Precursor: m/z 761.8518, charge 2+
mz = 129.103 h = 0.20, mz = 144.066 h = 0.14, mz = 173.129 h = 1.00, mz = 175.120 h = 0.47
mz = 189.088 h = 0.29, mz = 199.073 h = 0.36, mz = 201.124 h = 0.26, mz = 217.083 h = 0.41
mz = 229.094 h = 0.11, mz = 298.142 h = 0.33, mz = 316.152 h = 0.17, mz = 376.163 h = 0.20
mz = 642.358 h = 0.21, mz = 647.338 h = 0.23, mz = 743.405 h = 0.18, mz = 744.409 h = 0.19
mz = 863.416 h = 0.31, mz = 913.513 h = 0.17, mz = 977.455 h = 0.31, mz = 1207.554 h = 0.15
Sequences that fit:
* SLDTENSETELER: firm
Calculated mass: 1521.6795 Da; Backbone bonds with an ion: 6 of 12; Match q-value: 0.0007; From protein: Shootin-1 (SHTN1, A0A9L0SHK6); Protein's organism: Equus caballus
Identified fragments:
mz = 129.103 h = 0.20 ann = ?, mz = 144.066 h = 0.14 ann = ?, mz = 173.129 h = 1.00 ann = a2, mz = 175.120 h = 0.47 ann = y1
mz = 189.088 h = 0.29 ann = internal-DT-CO, mz = 199.073 h = 0.36 ann = internal-DT-H2O, mz = 201.124 h = 0.26 ann = b2, mz = 217.083 h = 0.41 ann = internal-DT
mz = 229.094 h = 0.11 ann = ?, mz = 298.142 h = 0.33 ann = b3-H2O, mz = 316.152 h = 0.17 ann = b3, mz = 376.163 h = 0.20 ann = ?
mz = 642.358 h = 0.21 ann = ?, mz = 647.338 h = 0.23 ann = y5, mz = 743.405 h = 0.18 ann = ?, mz = 744.409 h = 0.19 ann = ?
mz = 863.416 h = 0.31 ann = y7, mz = 913.513 h = 0.17 ann = ?, mz = 977.455 h = 0.31 ann = y8, mz = 1207.554 h = 0.15 ann = y10

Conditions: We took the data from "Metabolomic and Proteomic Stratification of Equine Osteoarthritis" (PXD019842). Species: Equus caballus. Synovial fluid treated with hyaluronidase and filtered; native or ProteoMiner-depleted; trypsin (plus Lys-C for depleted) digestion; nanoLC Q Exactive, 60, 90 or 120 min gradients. Sample conditions: material: synovial fluid; extract: ProteoMiner depleted. Cleavage enzyme: trypsin. Acquired on Q Exactive.